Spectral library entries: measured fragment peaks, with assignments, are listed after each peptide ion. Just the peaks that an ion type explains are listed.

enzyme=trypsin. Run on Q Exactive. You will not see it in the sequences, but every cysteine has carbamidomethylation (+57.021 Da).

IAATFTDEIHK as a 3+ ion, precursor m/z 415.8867
    86.097 / 100 <imm L/I>
    88.040 / 2 <imm D>
    110.072 / 17 <imm H>
    115.087 / 6 <AA-28 internal>
    120.081 / 36 <imm F>
    129.103 / 8 <y1-18>
    130.087 / 4 <y1-17>
    143.082 / 7 <AA internal>
    145.098 / 6 <AT-28 internal>
    147.113 / 6 <y1>
    157.134 / 13 <a2>
    173.092 / 4 <AT internal>
    185.129 / 11 <b2>
    221.129 / 17 <TF-28 internal>
    226.118 / 4 <AAT-18 internal>
    231.113 / 3 <TF-18 internal>
    244.129 / 4 <AAT internal>
    249.124 / 5 <TF internal>
    251.150 / 4 <IH internal>
    266.161 / 9 <y2-18>
    284.172 / 20 <y2>
    346.125 / 2 <TDE internal>
    397.256 / 5 <y3>
    486.744 / 2 <y8-18^2>
    495.221 / 2 <DEIH internal>
    508.288 / 2 <y4-18>
    526.299 / 5 <y4>
    623.317 / 2 <y5-18>
    641.327 / 13 <y5>
    724.365 / 3 <y6-18>
    742.373 / 31 <y6>
    871.432 / 3 <y7-18>
    889.443 / 17 <y7>
    990.494 / 3 <y8>
Estimated confidence: 0.99

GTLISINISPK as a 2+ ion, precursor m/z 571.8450
    84.082 / 4 <imm K-17>
    86.097 / 100 <imm L/I>
    129.102 / 5 <y1-18>
    141.066 / 3 <b2-18>
    147.113 / 4 <y1>
    159.077 / 4 <b2>
    226.155 / 3 <y2-18>
    244.166 / 7 <y2>
    254.150 / 14 <b3-18>
    272.161 / 3 <b3>
    315.167 / 8 <SIN internal>
    331.198 / 7 <y3>
    671.412 / 3 <y6>
    758.442 / 21 <y7>
    871.526 / 8 <y8>
Estimated confidence: 0.99